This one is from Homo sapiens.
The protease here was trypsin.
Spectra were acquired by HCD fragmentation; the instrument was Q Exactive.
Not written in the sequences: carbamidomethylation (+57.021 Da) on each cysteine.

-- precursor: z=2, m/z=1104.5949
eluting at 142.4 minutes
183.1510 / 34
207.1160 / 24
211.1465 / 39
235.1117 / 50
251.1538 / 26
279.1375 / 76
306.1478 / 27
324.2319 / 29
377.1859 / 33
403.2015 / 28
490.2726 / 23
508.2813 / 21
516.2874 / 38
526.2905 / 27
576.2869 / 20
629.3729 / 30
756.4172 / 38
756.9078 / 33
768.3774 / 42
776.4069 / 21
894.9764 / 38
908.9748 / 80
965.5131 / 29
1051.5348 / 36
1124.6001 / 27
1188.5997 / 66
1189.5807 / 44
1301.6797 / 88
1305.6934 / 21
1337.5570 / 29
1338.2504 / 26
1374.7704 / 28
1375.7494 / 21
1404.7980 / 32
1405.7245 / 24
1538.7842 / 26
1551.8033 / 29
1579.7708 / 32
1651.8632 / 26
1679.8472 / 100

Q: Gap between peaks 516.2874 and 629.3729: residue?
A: That is a gap of 113.0855, so it matches leucine or isoleucine (L/I) (residue mass 113.0841).

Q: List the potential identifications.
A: SFAPILPHLAEEVFQHIPY
Conf.: 98%

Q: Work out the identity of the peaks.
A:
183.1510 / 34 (internal PI-CO)
207.1160 / 24 (a2)
211.1465 / 39 (internal PI)
235.1117 / 50 (b2)
251.1538 / 26 (internal HL)
279.1375 / 76 (y2)
306.1478 / 27 (b3)
324.2319 / 29 (internal PIL)
377.1859 / 33 (n/a)
403.2015 / 28 (b4)
490.2726 / 23 (n/a)
508.2813 / 21 (n/a)
516.2874 / 38 (b5)
526.2905 / 27 (n/a)
576.2869 / 20 (n/a)
629.3729 / 30 (b6)
756.4172 / 38 (n/a)
756.9078 / 33 (n/a)
768.3774 / 42 (n/a)
776.4069 / 21 (b14++)
894.9764 / 38 (y15-NH3++)
908.9748 / 80 (b16++)
965.5131 / 29 (b17++)
1051.5348 / 36 (n/a)
1124.6001 / 27 (n/a)
1188.5997 / 66 (n/a)
1189.5807 / 44 (n/a)
1301.6797 / 88 (n/a)
1305.6934 / 21 (b12)
1337.5570 / 29 (n/a)
1338.2504 / 26 (n/a)
1374.7704 / 28 (n/a)
1375.7494 / 21 (n/a)
1404.7980 / 32 (n/a)
1405.7245 / 24 (n/a)
1538.7842 / 26 (n/a)
1551.8033 / 29 (b14)
1579.7708 / 32 (y13)
1651.8632 / 26 (n/a)
1679.8472 / 100 (b15)

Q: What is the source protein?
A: Isoleucine--tRNA ligase, mitochondrial (IARS2, Q9NSE4), residues 833 to 851.

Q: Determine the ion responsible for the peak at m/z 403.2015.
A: The m/z 403.2015 peak is b4, meaning the first 4 residues (SFAP), charge 1+.

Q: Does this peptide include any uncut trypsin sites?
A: None present.

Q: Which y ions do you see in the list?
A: y2 and y13.